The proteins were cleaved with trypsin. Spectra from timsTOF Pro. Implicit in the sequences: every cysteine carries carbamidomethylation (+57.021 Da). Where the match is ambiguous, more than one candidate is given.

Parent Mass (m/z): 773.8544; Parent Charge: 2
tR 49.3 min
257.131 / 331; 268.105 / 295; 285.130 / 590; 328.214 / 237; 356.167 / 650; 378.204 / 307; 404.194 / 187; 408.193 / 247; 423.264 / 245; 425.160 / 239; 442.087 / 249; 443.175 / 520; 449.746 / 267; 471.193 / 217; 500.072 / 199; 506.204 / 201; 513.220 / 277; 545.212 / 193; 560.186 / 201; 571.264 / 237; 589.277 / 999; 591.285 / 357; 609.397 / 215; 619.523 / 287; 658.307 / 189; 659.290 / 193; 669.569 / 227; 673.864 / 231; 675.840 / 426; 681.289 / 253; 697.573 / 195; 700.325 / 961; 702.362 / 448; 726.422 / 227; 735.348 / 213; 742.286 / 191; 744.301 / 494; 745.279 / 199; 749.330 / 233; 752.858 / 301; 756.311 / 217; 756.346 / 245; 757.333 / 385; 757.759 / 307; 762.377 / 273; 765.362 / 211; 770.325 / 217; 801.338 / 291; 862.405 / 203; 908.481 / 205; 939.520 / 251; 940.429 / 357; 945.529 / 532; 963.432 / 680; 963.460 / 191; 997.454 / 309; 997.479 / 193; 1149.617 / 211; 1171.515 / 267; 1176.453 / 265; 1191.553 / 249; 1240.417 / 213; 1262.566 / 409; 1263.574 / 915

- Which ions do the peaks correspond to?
  589.277 -> y_5 | 702.362 -> y_6 +L | 963.432 -> y_8 +CT | 1191.553 -> y_10 +DI | 1262.566 -> y_11 +A | 700.325 -> y_12++ +H | 285.130 -> b_2 +FH | 356.167 -> b_3 +A | 471.193 -> b_4 +D | 744.301 -> b_6 +IC | 571.264 -> y_5-H2O | 940.429 -> b_8-H2O | 443.175 -> internal PDTE

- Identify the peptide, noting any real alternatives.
  FHADICTLPDTEK
Estimated confidence: very high, 99%
Also possible: -